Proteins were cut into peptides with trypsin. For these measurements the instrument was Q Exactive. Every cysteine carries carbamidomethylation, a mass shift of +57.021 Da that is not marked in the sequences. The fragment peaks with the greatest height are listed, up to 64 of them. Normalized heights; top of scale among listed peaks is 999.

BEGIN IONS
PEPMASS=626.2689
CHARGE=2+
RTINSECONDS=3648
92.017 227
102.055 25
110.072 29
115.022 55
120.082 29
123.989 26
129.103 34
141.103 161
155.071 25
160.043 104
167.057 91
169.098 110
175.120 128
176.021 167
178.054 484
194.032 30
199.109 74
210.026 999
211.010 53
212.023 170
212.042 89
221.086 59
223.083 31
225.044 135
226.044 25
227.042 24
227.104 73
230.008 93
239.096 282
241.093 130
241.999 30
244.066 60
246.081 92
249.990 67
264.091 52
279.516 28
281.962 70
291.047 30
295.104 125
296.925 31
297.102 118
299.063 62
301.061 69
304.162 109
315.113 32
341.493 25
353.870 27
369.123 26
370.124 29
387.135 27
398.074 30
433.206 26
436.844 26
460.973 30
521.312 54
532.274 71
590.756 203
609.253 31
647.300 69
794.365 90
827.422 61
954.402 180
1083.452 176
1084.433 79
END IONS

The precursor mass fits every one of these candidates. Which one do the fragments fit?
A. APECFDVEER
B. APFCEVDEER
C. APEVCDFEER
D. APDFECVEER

Choice A, APECFDVEER. Compare the matched b and y ions: 10 for A, 7 for B, 7 for C and 7 for D.

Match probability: 0.99
Identified fragments:
y1 175.120
y2 304.162
y3 433.206
y4 532.274
y5 647.300
y6 794.365
y7 954.402
y8 1083.452
y9^2 590.756
b2 169.098
a2 141.103
int. PEC-18 369.123
int. PEC 387.135
imm(E) 102.055
imm(F) 120.082